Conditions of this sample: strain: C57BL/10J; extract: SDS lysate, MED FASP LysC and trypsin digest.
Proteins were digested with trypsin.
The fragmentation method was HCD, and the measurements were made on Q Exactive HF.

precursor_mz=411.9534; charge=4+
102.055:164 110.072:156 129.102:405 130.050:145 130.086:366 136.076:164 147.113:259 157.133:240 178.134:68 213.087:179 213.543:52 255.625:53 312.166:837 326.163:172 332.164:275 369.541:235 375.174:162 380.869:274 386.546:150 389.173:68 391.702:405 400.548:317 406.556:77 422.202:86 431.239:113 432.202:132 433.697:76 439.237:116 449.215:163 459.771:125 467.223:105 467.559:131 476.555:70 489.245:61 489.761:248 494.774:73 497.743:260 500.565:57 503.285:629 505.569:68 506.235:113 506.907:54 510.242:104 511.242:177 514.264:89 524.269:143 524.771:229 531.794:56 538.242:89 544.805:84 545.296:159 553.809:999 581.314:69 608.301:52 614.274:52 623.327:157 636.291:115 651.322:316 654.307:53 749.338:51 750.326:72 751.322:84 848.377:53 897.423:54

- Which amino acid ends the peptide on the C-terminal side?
  K (lysine).

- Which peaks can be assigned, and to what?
  y1-H2O 129.102, y6++ 391.702, y1-NH3 130.086, b5 651.322, y8+++ 332.164, y8++ 497.743, y1 147.113, y12+++ 511.242, b5++ 326.163, immonium E 102.055, immonium Y 136.076, y7++ 449.215, a5 623.327, immonium H 110.072, b7++ 432.202, b4 514.264, b10+++ 422.202, b11+++ 476.555, y7 897.423, internal PDMRN 614.274

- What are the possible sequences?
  {"IDREHPDMRNYAK": 0.99}